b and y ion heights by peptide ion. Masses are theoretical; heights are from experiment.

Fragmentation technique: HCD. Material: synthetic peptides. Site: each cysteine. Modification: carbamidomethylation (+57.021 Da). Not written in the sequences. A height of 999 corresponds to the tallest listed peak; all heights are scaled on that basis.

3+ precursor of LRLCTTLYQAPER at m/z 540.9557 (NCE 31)
175.119 ... 272 = y(1)
201.111 ... 117 = y(3)(2+)
304.162 ... 26 = y(2)
373.205 ... 29 = b(6)(2+)
382.190 ... 78 = y(6)(2+)
401.214 ... 633 = y(3)
472.251 ... 999 = y(4)
511.279 ... 30 = b(8)(2+)
600.310 ... 819 = y(5)
610.826 ... 34 = b(10)(2+)
644.355 ... 35 = b(5)
659.353 ... 27 = b(11)(2+)
745.403 ... 411 = b(6)
754.388 ... 36 = y(12)(2+)
763.373 ... 698 = y(6)
858.487 ... 859 = b(7)
876.457 ... 148 = y(7)
1021.550 ... 140 = b(8)

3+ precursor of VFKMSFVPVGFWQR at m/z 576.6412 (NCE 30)
175.119 ... 91 = y(1)
247.144 ... 34 = b(2)
303.178 ... 23 = y(2)
445.238 ... 514 = y(7)(2+)
489.257 ... 118 = y(3)
593.312 ... 128 = b(5)
636.325 ... 108 = y(4)
693.347 ... 999 = y(5)
740.380 ... 276 = b(6)
741.390 ... 97 = y(12)(2+)
792.415 ... 279 = y(6)
839.448 ... 225 = b(7)
889.468 ... 735 = y(7)

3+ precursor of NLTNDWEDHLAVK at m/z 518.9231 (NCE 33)
147.113 ... 892 = y(1)
228.134 ... 512 = b(2)
246.181 ... 438 = y(2)
284.184 ... 82 = y(5)(2+)
317.218 ... 522 = y(3)
329.182 ... 73 = b(3)
341.698 ... 146 = y(6)(2+)
406.219 ... 114 = y(7)(2+)
430.302 ... 345 = y(4)
499.259 ... 317 = y(8)(2+)
556.772 ... 368 = y(9)(2+)
567.361 ... 430 = y(5)
613.794 ... 452 = y(10)(2+)
619.775 ... 73 = b(10)(2+)
664.318 ... 999 = y(11)(2+)
682.388 ... 547 = y(6)
720.859 ... 77 = y(12)(2+)
811.431 ... 819 = y(7)
997.510 ... 473 = y(8)
1112.537 ... 473 = y(9)
1226.580 ... 65 = y(10)
1238.544 ... 43 = b(10)

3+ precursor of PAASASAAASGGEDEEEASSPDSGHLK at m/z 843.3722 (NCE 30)
147.113 ... 153 = y(1)
169.097 ... 462 = b(2)
240.134 ... 273 = b(3)
327.166 ... 251 = b(4)
377.198 ... 205 = y(7)(2+)
398.203 ... 222 = b(5)
420.714 ... 94 = y(8)(2+)
485.235 ... 172 = b(6)
541.309 ... 321 = y(5)
556.273 ... 212 = b(7)
627.310 ... 408 = b(8)
698.347 ... 357 = b(9)
753.389 ... 999 = y(7)
785.379 ... 186 = b(10)
840.421 ... 478 = y(8)
842.400 ... 134 = b(11)
927.453 ... 873 = y(9)
986.922 ... 111 = y(20)(2+)
998.490 ... 678 = y(10)
1028.464 ... 198 = b(13)
1065.957 ... 108 = y(22)(2+)
1127.533 ... 238 = y(11)
1143.491 ... 231 = b(14)
1256.575 ... 236 = y(12)

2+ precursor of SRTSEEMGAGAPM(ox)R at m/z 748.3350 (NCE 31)
175.119 ... 683 = y(1)
244.140 ... 124 = b(2)
419.207 ... 359 = y(3)
561.263 ... 427 = b(5)
675.324 ... 386 = y(7)
690.305 ... 624 = b(6)
806.365 ... 405 = y(8)
935.407 ... 385 = y(9)
1077.463 ... 999 = b(11)
1252.530 ... 217 = y(12)

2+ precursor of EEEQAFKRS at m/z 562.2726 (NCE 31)
106.050 ... 200 = y(1)
259.092 ... 394 = b(2)
262.151 ... 321 = y(2)
497.751 ... 311 = y(8)(2+)
509.751 ... 520 = b(8)(2+)
537.314 ... 545 = y(4)
608.352 ... 999 = y(5)
736.410 ... 639 = y(6)
865.453 ... 780 = y(7)

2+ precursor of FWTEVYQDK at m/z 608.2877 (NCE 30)
147.113 ... 19 = y(1)
262.140 ... 65 = y(2)
334.155 ... 321 = b(2)
390.198 ... 77 = y(3)
391.190 ... 18 = y(6)(2+)
435.203 ... 31 = b(3)
441.714 ... 5 = y(7)(2+)
534.753 ... 58 = y(8)(2+)
553.262 ... 213 = y(4)
564.245 ... 13 = b(4)
652.330 ... 180 = y(5)
781.373 ... 184 = y(6)
882.420 ... 999 = y(7)
1068.500 ... 139 = y(8)

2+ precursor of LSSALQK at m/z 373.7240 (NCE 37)
147.113 ... 999 = y(1)
201.123 ... 302 = b(2)
275.171 ... 180 = y(2)
359.193 ... 65 = b(4)
388.255 ... 38 = y(3)
459.293 ... 34 = y(4)
546.325 ... 39 = y(5)
633.357 ... 60 = y(6)

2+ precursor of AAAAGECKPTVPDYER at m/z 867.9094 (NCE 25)
175.119 ... 110 = y(1)
214.119 ... 40 = b(3)
467.225 ... 261 = y(3)
471.220 ... 149 = b(6)
631.250 ... 174 = b(7)
632.803 ... 129 = y(10)(2+)
679.305 ... 666 = y(5)
725.835 ... 141 = y(12)(2+)
759.345 ... 352 = b(8)
761.354 ... 156 = y(13)(2+)
796.872 ... 264 = y(14)(2+)
976.473 ... 999 = y(8)
1056.514 ... 460 = b(11)
1104.568 ... 63 = y(9)
1264.599 ... 115 = y(10)
1268.594 ... 170 = b(13)
1450.663 ... 39 = y(12)

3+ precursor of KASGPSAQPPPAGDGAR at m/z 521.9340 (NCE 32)
175.119 ... 31 = y(1)
200.139 ... 16 = b(2)
264.642 ... 8 = b(6)(2+)
287.171 ... 16 = b(3)
300.161 ... 52 = b(7)(2+)
303.178 ... 191 = y(3)
322.162 ... 206 = y(7)(2+)
344.193 ... 28 = b(4)
364.190 ... 62 = b(8)(2+)
370.688 ... 824 = y(8)(2+)
412.717 ... 62 = b(9)(2+)
418.204 ... 8 = y(4)
419.214 ... 999 = y(9)(2+)
461.243 ... 37 = b(10)(2+)
475.226 ... 87 = y(5)
528.278 ... 136 = b(6)
546.263 ... 111 = y(6)
599.315 ... 227 = b(7)
639.315 ... 7 = y(14)(2+)
643.316 ... 812 = y(7)
727.373 ... 718 = b(8)
740.369 ... 612 = y(8)
824.426 ... 17 = b(9)
837.421 ... 480 = y(9)

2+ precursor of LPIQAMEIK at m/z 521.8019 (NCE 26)
147.113 ... 70 = y(1)
211.144 ... 165 = b(2)
260.197 ... 172 = y(2)
324.228 ... 30 = b(3)
389.239 ... 17 = y(3)
416.733 ... 40 = y(7)(2+)
452.287 ... 33 = b(4)
465.260 ... 999 = y(8)(2+)
520.280 ... 36 = y(4)
523.324 ... 17 = b(5)
591.317 ... 125 = y(5)
654.364 ... 16 = b(6)
719.376 ... 239 = y(6)
783.407 ... 146 = b(7)
832.460 ... 258 = y(7)
896.491 ... 25 = b(8)
929.512 ... 152 = y(8)

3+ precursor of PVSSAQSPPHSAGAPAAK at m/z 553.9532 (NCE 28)
147.113 ... 44 = y(1)
197.128 ... 306 = b(2)
218.150 ... 33 = y(2)
284.160 ... 83 = b(3)
371.193 ... 23 = b(4)
386.240 ... 60 = y(4)
405.217 ... 9 = y(9)(2+)
442.230 ... 23 = b(5)
453.743 ... 19 = y(10)(2+)
457.277 ... 6 = y(5)
494.746 ... 42 = b(10)(2+)
502.270 ... 222 = y(11)(2+)
514.298 ... 28 = y(6)
538.262 ... 19 = b(11)(2+)
545.786 ... 103 = y(12)(2+)
570.288 ... 22 = b(6)
573.781 ... 5 = b(12)(2+)
585.336 ... 40 = y(7)
609.815 ... 63 = y(13)(2+)
637.810 ... 18 = b(14)(2+)
645.333 ... 99 = y(14)(2+)
657.320 ... 33 = b(7)
672.367 ... 78 = y(8)
686.336 ... 7 = b(15)(2+)
688.849 ... 135 = y(15)(2+)
721.855 ... 24 = b(16)(2+)
732.365 ... 999 = y(16)(2+)
757.373 ... 11 = b(17)(2+)
781.900 ... 150 = y(17)(2+)
809.426 ... 24 = y(9)
906.479 ... 38 = y(10)
1003.532 ... 92 = y(11)
1090.564 ... 30 = y(12)

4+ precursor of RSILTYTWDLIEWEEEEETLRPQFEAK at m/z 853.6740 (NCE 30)
147.113 ... 380 = y(1)
218.150 ... 296 = y(2)
418.237 ... 55 = b(7)(2+)
438.240 ... 48 = y(7)(2+)
470.309 ... 180 = b(4)
545.306 ... 46 = y(9)(2+)
568.790 ... 249 = b(9)(2+)
571.356 ... 228 = b(5)
625.332 ... 75 = b(10)(2+)
674.349 ... 76 = y(11)(2+)
719.372 ... 351 = y(6)
734.420 ... 426 = b(6)
738.870 ... 228 = y(12)(2+)
746.396 ... 80 = b(12)(2+)
803.391 ... 357 = y(13)(2+)
835.467 ... 576 = b(7)
867.913 ... 480 = y(14)(2+)
875.473 ... 214 = y(7)
898.441 ... 76 = b(21)(3+)
960.952 ... 933 = y(15)(2+)
988.557 ... 74 = y(8)
1021.547 ... 198 = b(8)
1025.474 ... 999 = y(16)(2+)
1082.016 ... 395 = y(17)(2+)
1089.605 ... 172 = y(9)
1136.573 ... 995 = b(9)
1249.658 ... 621 = b(10)
1362.742 ... 92 = b(11)
1491.784 ... 81 = b(12)